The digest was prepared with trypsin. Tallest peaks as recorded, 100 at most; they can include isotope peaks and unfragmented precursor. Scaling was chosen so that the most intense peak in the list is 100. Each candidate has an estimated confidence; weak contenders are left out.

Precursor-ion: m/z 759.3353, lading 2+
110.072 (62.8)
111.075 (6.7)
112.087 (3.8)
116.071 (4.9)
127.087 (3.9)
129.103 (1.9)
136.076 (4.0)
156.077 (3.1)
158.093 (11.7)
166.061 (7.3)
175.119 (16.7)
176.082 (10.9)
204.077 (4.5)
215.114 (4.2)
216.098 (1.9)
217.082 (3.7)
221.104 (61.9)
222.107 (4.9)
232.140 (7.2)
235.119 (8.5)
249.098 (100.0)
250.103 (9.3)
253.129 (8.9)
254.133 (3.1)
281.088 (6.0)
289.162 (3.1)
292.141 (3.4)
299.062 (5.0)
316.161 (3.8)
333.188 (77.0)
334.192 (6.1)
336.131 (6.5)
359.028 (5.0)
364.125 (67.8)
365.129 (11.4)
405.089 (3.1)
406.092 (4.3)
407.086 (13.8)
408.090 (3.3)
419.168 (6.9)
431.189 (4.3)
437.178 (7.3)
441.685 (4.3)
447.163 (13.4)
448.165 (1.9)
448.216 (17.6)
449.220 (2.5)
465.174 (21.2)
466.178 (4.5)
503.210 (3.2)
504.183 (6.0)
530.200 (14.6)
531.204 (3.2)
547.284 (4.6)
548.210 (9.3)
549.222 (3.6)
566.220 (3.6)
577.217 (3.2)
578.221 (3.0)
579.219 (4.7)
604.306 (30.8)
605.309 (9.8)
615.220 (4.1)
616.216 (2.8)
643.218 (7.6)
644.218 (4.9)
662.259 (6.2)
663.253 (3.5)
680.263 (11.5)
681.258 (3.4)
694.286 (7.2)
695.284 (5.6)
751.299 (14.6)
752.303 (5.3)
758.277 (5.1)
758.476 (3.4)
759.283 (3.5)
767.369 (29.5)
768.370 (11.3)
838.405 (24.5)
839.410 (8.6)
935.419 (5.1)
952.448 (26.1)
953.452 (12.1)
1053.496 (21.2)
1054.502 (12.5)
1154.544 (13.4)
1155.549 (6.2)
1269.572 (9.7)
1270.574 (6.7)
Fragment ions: {"110.072": "immonium H", "111.075": "immonium H isotope", "112.087": "immonium R-NH3", "136.076": "immonium Y", "158.093": "y1-NH3", "175.119": "y1", "215.114": "y2-NH3", "216.098": "internal TN", "217.082": "internal DT", "221.104": "a2", "222.107": "a2 isotope", "232.140": "y2", "249.098": "b2", "250.103": "b2 isotope", "316.161": "y3-NH3", "333.188": "y3", "334.192": "y3 isotope", "336.131": "a3", "364.125": "b3", "365.129": "b3 isotope", "431.189": "y4-NH3", "437.178": "a4", "447.163": "b4-H2O", "448.165": "b4-H2O isotope", "448.216": "y4", "449.220": "y4 isotope", "465.174": "b4", "466.178": "b4 isotope", "547.284": "y5", "548.210": "b5-H2O", "566.220": "b5", "604.306": "y6", "605.309": "y6 isotope", "662.259": "b6-H2O", "680.263": "b6", "751.299": "b7", "752.303": "b7 isotope", "767.369": "y7", "768.370": "y7 isotope", "838.405": "y8", "839.410": "y8 isotope", "935.419": "y9-NH3", "952.448": "y9", "953.452": "y9 isotope", "1053.496": "y10", "1054.502": "y10 isotope", "1154.544": "y11", "1155.549": "y11 isotope", "1269.572": "y12", "1270.574": "y12 isotope"}
Plausible peptides:
  [Gln->pyro-Glu]-QHDTTNAYGVDTGR (99%)
Calculated mass: 1516.6542 Da
Bond coverage: 12 of 13
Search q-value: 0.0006